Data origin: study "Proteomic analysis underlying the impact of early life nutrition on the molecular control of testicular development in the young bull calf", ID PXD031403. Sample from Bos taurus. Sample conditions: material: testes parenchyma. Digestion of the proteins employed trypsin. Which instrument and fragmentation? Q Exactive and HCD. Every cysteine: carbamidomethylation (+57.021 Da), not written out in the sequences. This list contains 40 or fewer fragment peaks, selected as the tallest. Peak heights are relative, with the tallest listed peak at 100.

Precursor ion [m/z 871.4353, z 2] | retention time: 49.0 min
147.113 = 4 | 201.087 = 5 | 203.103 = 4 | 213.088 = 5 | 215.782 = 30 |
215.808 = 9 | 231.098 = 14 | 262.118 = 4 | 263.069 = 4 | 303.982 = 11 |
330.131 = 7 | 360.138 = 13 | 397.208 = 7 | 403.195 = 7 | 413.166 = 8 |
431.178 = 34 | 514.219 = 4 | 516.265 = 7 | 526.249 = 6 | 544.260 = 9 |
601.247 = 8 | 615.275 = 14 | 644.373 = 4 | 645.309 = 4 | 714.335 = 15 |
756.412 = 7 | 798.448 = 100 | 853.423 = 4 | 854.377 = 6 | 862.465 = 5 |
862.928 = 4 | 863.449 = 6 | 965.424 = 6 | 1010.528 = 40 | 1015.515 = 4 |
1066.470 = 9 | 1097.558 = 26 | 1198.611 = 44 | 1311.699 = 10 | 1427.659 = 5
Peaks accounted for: 644.373 [y6], 798.448 [y8 +PG], 1010.528 [y10 +PD], 1097.558 [y11 +S], 1198.611 [y12 +T], 1311.699 [y13 +I], 231.098 [b2 +TE], 360.138 [b3 +E], 431.178 [b4 +A], 544.260 [b5 +I], 645.309 [b6 +T], 213.088 [b2-H2O], 413.166 [b4-H2O], 526.249 [b5-H2O], 714.335 [b7-H2O], 203.103 [a2], 516.265 [a5], 862.928 [prec-NH3^2], 201.087 [internal-EA], 330.131 [internal-EEA]
Sequence: TEEAITSPDPGPGTLTR
Confidence: almost certain, 99%
Lower-ranked matches: none close
PTMs: none
Chemical formula: C73H120N20O29
Monoisotopic mass: 1740.8530 Da
Matched intensity: 70%
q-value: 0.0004
Protein: TBC1 domain family member 10B (TBC1D10B, A0AAA9SQL2)
Species: Bos taurus
Stretches of unproven order: T1-E2, P8-D9, P10-G11, P12-R17